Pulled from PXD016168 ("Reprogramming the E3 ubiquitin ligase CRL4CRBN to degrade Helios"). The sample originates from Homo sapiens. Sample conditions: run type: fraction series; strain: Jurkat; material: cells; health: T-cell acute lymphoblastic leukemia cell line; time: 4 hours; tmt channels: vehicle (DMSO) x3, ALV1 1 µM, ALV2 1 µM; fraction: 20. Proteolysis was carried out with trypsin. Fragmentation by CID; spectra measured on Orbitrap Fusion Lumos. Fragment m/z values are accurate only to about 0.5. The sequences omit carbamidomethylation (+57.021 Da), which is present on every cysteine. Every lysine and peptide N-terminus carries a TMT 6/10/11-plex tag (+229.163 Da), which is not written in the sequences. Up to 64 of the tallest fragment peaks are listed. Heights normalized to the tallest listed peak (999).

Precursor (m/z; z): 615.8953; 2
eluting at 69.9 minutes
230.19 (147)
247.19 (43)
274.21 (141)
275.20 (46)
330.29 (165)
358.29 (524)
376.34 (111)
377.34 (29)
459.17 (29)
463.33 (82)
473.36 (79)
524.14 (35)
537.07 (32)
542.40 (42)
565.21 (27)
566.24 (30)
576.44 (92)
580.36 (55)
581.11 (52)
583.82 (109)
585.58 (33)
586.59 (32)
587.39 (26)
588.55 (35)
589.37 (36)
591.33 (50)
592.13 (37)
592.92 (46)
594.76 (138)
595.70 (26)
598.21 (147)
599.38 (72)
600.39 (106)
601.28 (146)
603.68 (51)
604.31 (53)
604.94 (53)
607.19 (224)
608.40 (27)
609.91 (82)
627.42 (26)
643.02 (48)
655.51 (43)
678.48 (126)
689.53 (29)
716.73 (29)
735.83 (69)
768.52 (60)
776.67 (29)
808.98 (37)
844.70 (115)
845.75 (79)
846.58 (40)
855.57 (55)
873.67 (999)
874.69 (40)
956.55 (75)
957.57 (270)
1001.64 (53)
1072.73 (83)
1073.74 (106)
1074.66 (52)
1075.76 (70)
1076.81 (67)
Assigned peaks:
- 376.34: y1
- 463.33: y2
- 576.44: y3
- 689.53: y4
- 776.67: y5
- 873.67: y6
- 358.29: b1
- 542.40: b3
- 655.51: b4
- 768.52: b5
- 330.29: a1
- 627.42: a4
- 607.19: precursor-H2O^2
- 377.34: y1 iso1
- 874.69: y6 iso1
First choice: QPSILSK (very high, 99%)
Modified residues: only the fixed ones
Formula: C50[13C]8H101N11[15N]2O15
Bond coverage: 6 of 6
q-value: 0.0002
Measured neutral mass: 1229.776 Da
Stretches of unproven order: none